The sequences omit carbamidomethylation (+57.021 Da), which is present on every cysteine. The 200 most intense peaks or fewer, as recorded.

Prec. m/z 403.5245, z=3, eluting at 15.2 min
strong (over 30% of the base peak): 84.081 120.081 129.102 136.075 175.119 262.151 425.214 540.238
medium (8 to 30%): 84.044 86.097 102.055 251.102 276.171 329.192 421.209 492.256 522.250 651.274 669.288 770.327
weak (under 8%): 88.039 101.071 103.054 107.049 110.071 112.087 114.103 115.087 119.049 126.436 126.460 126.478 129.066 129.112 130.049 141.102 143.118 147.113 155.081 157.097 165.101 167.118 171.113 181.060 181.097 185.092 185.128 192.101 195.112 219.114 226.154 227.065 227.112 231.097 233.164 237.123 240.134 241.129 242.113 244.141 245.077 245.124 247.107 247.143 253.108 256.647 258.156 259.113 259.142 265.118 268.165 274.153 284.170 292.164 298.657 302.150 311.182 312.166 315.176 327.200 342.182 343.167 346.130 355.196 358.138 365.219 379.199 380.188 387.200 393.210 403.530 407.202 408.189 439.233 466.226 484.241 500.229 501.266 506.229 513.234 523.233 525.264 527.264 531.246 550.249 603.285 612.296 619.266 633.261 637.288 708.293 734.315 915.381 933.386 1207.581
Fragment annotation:
175.119 → y1 +R
262.151 → y2 +S
425.214 → y3 +Y
540.238 → y4 +D
669.288 → y5 +E
770.327 → y6 +T
933.386 → y7 +Y
531.246 → y8(2+) +K
276.171 → b2 +FK
439.233 → b3 +Y
244.141 → y2-18
245.124 → y2-17
407.202 → y3-18
408.189 → y3-17
651.274 → y5-18
915.381 → y7-18
522.250 → y8-18(2+)
258.156 → b2-18
259.142 → b2-17
227.065 → internal-ED-18
231.097 → internal-TE
237.123 → internal-YT-28
245.077 → internal-ED
247.107 → internal-YT-18
251.102 → internal-YS
265.118 → internal-YT
292.164 → internal-KY
393.210 → internal-KYT
84.044 → immonium E-18
84.081 → immonium K-17
88.039 → immonium D
102.055 → immonium E
112.087 → immonium R-17
120.081 → immonium F
129.112 → immonium R
136.075 → immonium Y
Matches:
#1 FKYTEDYSR: 99%
Modified residues: none
Elemental formula: C55H77N13O18
Monoisotopic mass: 1207.5510 Da
Intensity explained: 67%
Taxon: Sordaria macrospora
Measured neutral mass: 1207.552 Da
Order not fixed by the main ion series: none

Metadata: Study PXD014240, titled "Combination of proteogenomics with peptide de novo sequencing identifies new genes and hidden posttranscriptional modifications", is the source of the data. Taxon: Sordaria macrospora. Sample conditions: strain: R19027 (wild type); genotype: wild type; genome: PRJNA391581; material: mycelium; time: 7 days; medium: BMM liquid medium; method: trypsin digestion, pH 8. The protein sample was treated with trypsin for digestion.